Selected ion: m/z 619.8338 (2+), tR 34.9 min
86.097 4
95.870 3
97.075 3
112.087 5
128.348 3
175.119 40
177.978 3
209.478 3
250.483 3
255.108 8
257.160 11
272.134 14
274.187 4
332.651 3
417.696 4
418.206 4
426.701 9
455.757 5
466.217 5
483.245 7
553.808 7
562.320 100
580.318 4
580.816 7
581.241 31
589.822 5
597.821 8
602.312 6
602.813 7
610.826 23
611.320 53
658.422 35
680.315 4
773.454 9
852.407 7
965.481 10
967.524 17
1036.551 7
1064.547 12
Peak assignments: 562.320 is y10 2+ | 611.320 is precursor-NH3 2+ | 175.119 is y1 | 658.422 is y6 | 581.241 is b5 | 610.826 is precursor-H2O 2+ | 967.524 is y9 | 272.134 is b2 | 1064.547 is b10 | 257.160 is y2-NH3 | 965.481 is b9 | 426.701 is b8 2+ | 773.454 is y7 | 255.108 is b2-NH3 | 483.245 is b9 2+ | 1036.551 is a10 | 852.407 is b8 | 553.808 is y10-NH3 2+ | 455.757 is y8 2+ | 112.087 is immonium R-NH3 | 466.217 is b4 | 86.097 is immonium L/I | 274.187 is y2 | 680.315 is b6 | 417.696 is b8-H2O 2+
Assignment: DRGHDVTAIVR - 99%
Modifications: none | Elemental formula: C51H87N19O17 | Error: +0.3 ppm | Explained intensity: 87% | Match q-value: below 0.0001 | Source protein: Oxidoreductase (BATR1942_16265, A0ABM5M227) | Position in protein: 22-32 | Species: Bacillus atrophaeus | Residues whose order the peaks leave open: T7-A8

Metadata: Sample: Bacillus atrophaeus ATCC 9372. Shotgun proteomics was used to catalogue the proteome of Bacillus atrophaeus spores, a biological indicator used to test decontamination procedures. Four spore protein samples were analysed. Sample details: strain: ATCC 9372; material: spores; extract: SDS-PAGE single band, trypsin digest. Proteolysis was carried out with trypsin. The instrument in this experiment was Q Exactive HF.